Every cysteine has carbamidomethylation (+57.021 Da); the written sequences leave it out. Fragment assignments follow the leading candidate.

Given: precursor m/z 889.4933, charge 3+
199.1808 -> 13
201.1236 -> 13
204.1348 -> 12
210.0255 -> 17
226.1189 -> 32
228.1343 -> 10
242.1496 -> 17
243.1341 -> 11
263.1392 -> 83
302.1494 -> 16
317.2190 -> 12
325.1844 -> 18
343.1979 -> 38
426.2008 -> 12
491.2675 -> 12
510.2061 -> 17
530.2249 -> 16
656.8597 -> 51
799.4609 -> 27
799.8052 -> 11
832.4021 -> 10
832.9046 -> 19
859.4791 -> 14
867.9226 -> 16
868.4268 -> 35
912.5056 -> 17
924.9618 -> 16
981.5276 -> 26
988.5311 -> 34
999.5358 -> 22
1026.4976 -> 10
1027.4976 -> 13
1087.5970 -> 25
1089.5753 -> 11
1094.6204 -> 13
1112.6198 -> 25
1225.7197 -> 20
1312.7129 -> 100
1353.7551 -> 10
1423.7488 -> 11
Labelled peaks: int IS = 201.12, y2 = 204.13, int QP = 226.12, int QV = 228.13, int LQ = 242.15, int EI = 243.13, y3 = 317.22, int PQV = 325.18, b9-H2O 2+ = 491.27, y12 2+ = 656.86, b8 = 912.51, b9-H2O = 981.53, y9 = 988.53, b9 = 999.54, y10 = 1087.60, b10-H2O = 1094.62, b10 = 1112.62, y12 = 1312.71, b12 = 1353.76, y13-NH3 = 1423.75
Leading candidate: ALKEVEEISLLQPQVEESVLNLGK as its M+1 isotope [probable, 90%]
Chemical formula: C118H201N29O40
Calculated mass: 2664.4586 Da
Source protein: Nucleolar protein 56 (NOP56, O00567)
Residues: 18-41
Taxon: Homo sapiens
Precursor neutral mass: 2665.458 Da (M+1 peak)
Stretches of unproven order: A1-I8, L11-Q12, P13-Q14, E16-N21, G23-K24

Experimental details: The sample comes from Homo sapiens. Recorded for this sample: material: lung tissue; clinical group: lung adenocarcinoma tumor; method: nanoLC-MS/MS, Q Exactive Plus, data-dependent, label-free. Precursors were fragmented using HCD.